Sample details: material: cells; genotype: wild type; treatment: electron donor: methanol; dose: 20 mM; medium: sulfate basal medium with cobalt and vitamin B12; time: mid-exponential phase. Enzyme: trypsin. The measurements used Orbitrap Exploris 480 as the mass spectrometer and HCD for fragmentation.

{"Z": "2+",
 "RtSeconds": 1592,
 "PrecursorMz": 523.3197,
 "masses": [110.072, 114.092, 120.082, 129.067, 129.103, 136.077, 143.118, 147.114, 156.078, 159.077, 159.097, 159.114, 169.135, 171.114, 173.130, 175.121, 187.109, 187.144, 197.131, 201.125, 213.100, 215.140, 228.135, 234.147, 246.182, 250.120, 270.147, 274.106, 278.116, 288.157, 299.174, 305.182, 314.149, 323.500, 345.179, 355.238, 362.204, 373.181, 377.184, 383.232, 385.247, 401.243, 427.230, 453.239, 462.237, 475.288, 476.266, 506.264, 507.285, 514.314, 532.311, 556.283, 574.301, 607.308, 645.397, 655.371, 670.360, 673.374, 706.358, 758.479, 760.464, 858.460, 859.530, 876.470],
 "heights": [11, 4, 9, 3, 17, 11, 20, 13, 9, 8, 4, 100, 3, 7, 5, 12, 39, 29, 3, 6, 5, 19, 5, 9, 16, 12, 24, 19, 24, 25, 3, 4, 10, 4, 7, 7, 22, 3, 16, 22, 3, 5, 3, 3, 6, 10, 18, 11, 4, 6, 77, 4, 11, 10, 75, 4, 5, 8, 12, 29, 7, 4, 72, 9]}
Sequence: SVTLIGIGASK (high, 99%)
Modified residues: none; Matched intensity: 69%; Backbone bonds with an ion: 9 of 10; Measured neutral mass: 1044.625 Da; Cleavage: one end was not made by the enzyme; Stretches of unproven order: S1-V2
Peak identities: [(147.11, "y(1)"), (234.15, "y(2)"), (305.18, "y(3)"), (362.20, "y(4)"), (475.29, "y(5)"), (532.31, "y(6)"), (645.40, "y(7)"), (758.48, "y(8)"), (859.53, "y(9)"), (187.11, "b(2)"), (288.16, "b(3)"), (401.24, "b(4)"), (129.10, "y(1)-H2O"), (345.18, "y(4)-NH3"), (270.15, "b(3)-H2O"), (383.23, "b(4)-H2O"), (159.11, "a(2)"), (514.31, "precursor-H2O++"), (129.07, "GA internal"), (143.12, "IG-CO internal"), (159.08, "AS internal"), (171.11, "IG internal"), (173.13, "VT-CO internal"), (187.14, "TL-CO internal"), (197.13, "TL-H2O internal"), (201.13, "VT internal"), (215.14, "TL internal"), (228.14, "GIG internal"), (299.17, "GIGA internal"), (385.25, "TLIG internal")]